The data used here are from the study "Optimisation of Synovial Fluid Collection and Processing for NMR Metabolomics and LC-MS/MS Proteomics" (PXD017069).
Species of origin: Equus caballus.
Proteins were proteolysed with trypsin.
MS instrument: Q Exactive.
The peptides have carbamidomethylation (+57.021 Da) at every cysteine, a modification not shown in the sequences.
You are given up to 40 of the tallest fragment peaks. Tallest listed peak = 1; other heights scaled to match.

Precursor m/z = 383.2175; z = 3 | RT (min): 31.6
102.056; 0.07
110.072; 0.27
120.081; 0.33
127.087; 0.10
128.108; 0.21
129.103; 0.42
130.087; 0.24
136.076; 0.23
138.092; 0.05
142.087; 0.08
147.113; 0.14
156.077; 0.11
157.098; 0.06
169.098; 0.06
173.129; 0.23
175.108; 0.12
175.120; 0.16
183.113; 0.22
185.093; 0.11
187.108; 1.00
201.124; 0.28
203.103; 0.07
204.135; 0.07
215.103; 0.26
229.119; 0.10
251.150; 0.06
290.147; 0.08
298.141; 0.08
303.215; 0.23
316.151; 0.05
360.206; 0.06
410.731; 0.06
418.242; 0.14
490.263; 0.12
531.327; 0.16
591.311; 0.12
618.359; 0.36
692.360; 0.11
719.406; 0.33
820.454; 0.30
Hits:
  LDVTTSIDRK (prob. 99%)
Formula: C48H86N14O18
Precursor error: +5.4 ppm
Matched intensity: 41%
Bond coverage: 8 of 9
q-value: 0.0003
Organism: Equus caballus
Neutral mass: 1146.631 Da
Assignments:
129.103 y1-H2O
130.087 y1-NH3
147.113 y1
201.124 a2
229.119 b2
298.141 internal DVT-H2O
303.215 y2
316.151 internal DVT
360.206 y6++
410.731 y7++
418.242 y3
531.327 y4
618.359 y5
719.406 y6
820.454 y7